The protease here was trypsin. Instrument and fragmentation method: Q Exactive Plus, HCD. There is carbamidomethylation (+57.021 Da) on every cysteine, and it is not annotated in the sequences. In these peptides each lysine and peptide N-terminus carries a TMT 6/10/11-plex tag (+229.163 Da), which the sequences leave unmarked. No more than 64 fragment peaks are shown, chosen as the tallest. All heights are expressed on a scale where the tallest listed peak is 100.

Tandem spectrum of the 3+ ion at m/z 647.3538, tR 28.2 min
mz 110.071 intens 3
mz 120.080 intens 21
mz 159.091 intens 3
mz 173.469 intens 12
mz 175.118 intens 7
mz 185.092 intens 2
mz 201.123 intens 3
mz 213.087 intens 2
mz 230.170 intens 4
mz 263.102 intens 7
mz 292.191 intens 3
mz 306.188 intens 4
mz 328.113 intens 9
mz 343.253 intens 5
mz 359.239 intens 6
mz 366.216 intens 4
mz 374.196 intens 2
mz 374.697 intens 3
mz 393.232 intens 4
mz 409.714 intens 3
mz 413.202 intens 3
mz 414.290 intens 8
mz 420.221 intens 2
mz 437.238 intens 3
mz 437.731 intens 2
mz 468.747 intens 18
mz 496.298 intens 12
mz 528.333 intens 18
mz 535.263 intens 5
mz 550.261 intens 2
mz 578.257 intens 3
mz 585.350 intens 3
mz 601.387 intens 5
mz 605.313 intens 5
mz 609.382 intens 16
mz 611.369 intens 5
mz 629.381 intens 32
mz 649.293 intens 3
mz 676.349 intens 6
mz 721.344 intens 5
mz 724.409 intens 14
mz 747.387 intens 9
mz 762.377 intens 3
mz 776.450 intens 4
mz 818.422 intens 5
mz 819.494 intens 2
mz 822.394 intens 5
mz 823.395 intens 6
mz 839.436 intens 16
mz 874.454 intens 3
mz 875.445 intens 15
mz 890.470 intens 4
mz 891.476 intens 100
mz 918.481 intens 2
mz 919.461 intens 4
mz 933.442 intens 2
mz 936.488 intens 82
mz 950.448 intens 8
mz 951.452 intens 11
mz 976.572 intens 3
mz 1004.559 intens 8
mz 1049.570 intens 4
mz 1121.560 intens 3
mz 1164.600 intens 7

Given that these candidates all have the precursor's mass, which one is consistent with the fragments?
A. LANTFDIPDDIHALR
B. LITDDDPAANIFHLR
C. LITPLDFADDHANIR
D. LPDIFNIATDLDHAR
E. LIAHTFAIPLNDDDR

Candidate A: LANTFDIPDDIHALR.

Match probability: 99%
Assignments: 110.071 imm. H; 120.080 imm. F; 175.118 y1; 185.092 PD-CO internal; 213.087 PD internal; 230.170 cleaved tag; 263.102 FD internal; 328.113 PDD internal; 343.253 b1; 359.239 y3; 414.290 b2; 420.221 y7++; 468.747 y8++; 496.298 y4; 528.333 b3; 578.257 PDDIH internal; 601.387 a4; 609.382 y5; 611.369 b4-H2O; 629.381 b4; 649.293 PDDIHA internal; 724.409 y6; 776.450 b5; 839.436 y7; 874.454 b6-NH3; 891.476 b6; 918.481 y8-H2O; 919.461 y8-NH3; 936.488 y8; 1004.559 b7; 1049.570 y9; 1164.600 y10
Further peaks fit a co-eluting peptide: YPDAAAGLGATWSLCR, charge 3, m/z 646.66; its peaks: 535.263 y4; 605.313 b3; 676.349 b4; 721.344 y5; 747.387 b5; 818.422 b6; 822.394 y6; 875.445 b7; 950.448 y8